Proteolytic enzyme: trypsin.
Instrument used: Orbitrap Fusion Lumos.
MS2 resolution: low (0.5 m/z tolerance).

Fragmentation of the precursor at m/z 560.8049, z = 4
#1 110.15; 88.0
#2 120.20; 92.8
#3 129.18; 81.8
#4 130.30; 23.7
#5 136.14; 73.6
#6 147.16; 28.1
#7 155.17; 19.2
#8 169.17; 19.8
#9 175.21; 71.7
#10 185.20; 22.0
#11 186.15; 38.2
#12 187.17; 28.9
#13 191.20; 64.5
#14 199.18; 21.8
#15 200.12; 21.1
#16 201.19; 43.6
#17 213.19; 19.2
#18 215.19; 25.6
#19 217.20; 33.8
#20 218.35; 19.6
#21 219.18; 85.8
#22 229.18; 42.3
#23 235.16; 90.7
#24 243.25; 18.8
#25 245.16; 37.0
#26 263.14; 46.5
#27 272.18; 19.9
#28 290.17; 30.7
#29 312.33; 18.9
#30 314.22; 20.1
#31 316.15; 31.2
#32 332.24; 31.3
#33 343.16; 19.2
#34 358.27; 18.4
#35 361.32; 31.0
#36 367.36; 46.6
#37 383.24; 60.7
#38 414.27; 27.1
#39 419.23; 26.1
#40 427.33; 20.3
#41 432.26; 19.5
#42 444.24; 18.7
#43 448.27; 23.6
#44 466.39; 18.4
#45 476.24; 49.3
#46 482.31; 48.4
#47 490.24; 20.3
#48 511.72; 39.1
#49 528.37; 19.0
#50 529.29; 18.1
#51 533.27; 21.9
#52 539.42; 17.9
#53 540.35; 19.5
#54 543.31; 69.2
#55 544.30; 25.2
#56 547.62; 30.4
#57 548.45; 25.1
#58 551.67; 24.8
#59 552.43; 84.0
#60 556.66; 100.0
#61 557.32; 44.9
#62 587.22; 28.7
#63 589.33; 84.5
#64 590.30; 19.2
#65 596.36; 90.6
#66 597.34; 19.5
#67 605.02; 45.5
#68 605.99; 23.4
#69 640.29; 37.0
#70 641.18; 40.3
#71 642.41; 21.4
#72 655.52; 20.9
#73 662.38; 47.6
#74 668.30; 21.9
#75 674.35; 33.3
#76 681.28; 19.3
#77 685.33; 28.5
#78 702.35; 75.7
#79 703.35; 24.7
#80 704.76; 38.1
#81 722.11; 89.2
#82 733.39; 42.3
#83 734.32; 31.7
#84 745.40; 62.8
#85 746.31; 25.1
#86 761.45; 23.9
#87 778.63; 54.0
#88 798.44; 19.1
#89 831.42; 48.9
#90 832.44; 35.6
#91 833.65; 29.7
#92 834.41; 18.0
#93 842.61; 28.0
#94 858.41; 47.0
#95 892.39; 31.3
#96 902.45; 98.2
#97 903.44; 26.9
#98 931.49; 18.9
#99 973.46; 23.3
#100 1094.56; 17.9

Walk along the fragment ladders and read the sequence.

Precursor at m/z 560.8049 and 4+, hence neutral mass 2239.190 Da.

With water plus a proton (19.018) as the starting point, the y ladder from the C-terminus reads:
y1 175.21: +156.19 = R
y2 312.33: +137.12 = H
y3 383.24: +70.91 = A
y4 482.31: +99.07 = V
y5 596.36: +114.05 = N
y6 733.39: +137.03 = H
y8 931.49: +198.10 = a gap that may be P + T, or V + V (this step gives no order)
y9 1094.56: +163.07 = Y
Whole peptide (MH+) minus the last y ion: 1145.64 = residues left unassigned

b series, reading in from the N-terminus, initial value a proton (1.007):
b 444.24: +443.23 = residues left unassigned
b 557.32: +113.08 = L/I
b 685.33: +128.01 = K/Q
b 798.44: +113.11 = L/I

Joining the ladders at b 798.44 and y 1094.56: 348.21 = residues left unassigned

So far the sequence reads [gap 443.23]L(K/Q)L[gap 348.21]Y[gap 198.10]HNVAHR, with masses in place of the unread parts. Mass does not tell L from I, so L stands for either.

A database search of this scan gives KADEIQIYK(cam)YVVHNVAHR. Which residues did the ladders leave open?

443.23 = KADE (calculated 443.202)
348.21 = YK(cam) (calculated 348.180)
198.10 = VV (calculated 198.137)
Total: 2239.186 Da calculated, 2239.190 Da from the precursor.

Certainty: probable
Labelled peaks:
| m/z | ion |
|---|---|
| 110.15 | immonium H |
| 136.14 | immonium Y |
| 175.21 | y1 |
| 312.33 | y2 |
| 343.16 | b6²⁺ |
| 383.24 | y3 |
| 444.24 | b4 |
| 466.39 | y8²⁺ |
| 482.31 | y4 |
| 540.35 | b5-NH3 |
| 547.62 | y9²⁺ |
| 556.66 | precursor-H2O⁴⁺ |
| 557.32 | b5 |
| 587.22 | b14³⁺ |
| 596.36 | y5 |
| 597.34 | y5 iso1 |
| 640.29 | y10²⁺ |
| 655.52 | b10²⁺ |
| 668.30 | b6-NH3 |
| 681.28 | y16³⁺ |
| 685.33 | b6 |
| 704.76 | b11²⁺ or y17³⁺ |
| 722.11 | y11²⁺ |
| 733.39 | y6 |
| 778.63 | y12²⁺ |
| 798.44 | b7 |
| 842.61 | y13²⁺ |
| 931.49 | y8 |
| 1094.56 | y9 |